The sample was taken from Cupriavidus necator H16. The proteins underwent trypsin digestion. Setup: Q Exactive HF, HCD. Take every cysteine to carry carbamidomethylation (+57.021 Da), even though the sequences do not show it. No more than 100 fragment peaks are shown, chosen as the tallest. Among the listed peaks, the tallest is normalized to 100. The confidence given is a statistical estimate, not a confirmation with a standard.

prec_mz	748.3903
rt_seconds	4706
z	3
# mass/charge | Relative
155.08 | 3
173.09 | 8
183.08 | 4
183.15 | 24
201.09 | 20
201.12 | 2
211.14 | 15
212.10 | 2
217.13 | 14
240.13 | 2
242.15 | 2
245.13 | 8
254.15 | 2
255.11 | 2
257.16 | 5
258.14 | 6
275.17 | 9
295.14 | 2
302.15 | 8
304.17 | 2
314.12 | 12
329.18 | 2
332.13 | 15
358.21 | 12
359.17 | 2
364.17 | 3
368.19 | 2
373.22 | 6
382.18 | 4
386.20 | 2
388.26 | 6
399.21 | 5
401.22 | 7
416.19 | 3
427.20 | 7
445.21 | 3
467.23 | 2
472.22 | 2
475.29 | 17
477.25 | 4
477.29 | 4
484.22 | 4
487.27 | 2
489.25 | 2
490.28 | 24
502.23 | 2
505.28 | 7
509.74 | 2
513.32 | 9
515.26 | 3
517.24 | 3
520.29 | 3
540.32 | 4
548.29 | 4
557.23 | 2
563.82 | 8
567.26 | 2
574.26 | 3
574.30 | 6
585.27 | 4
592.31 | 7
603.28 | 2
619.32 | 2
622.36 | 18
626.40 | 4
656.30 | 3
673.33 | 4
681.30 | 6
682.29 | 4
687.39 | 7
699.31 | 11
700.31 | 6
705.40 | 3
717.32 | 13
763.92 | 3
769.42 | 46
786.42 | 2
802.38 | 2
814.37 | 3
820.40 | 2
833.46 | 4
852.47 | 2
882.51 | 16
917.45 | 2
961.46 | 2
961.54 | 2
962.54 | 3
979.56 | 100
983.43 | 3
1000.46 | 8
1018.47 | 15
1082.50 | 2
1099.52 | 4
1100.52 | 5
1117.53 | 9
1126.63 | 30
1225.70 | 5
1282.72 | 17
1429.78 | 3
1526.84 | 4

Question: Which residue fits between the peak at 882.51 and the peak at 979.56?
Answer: The spacing of 97.05 matches proline (P), whose residue mass is 97.05.

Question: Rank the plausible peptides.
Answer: EAMLGTNPFGVFPIFFSIQK 99%

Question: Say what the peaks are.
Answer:
173.09	a2
183.08	b2-18
183.15	PI-28 internal
201.09	b2
201.12	SI internal
211.14	PI internal
212.10	NP internal
217.13	PF-28 internal
242.15	IQ internal
245.13	PF internal
257.16	y2-18
258.14	y2-17
275.17	y2
295.14	FF internal
302.15	PFG internal
304.17	FGV internal
314.12	b3-18
329.18	SIQ internal
332.13	b3
358.21	FPI internal
359.17	NPF internal
364.17	FFS-18 internal
382.18	FFS internal
386.20	LGTN internal
388.26	y3
401.22	PFGV internal
416.19	NPFG internal
427.20	b4-18
445.21	b4
475.29	y4
484.22	b5-18
490.28	y8^2
502.23	b5
505.28	FPIF internal
548.29	PFGVF internal
563.82	y9^2
585.27	b6-18
592.31	PIFFS internal
603.28	b6
622.36	y5
699.31	b7-18
705.40	PIFFSI internal
717.32	b7
763.92	y13^2
769.42	y6
814.37	b8
882.51	y7
961.54	y8-18
979.56	y8
1000.46	b10-18
1018.47	b10
1099.52	b11-18
1100.52	b11-18 13C
1117.53	b11
1126.63	y9
1225.70	y10
1282.72	y11
1429.78	y12
1526.84	y13

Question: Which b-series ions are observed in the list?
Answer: b2, b3, b4, b5, b6, b7, b8, b10 and b11.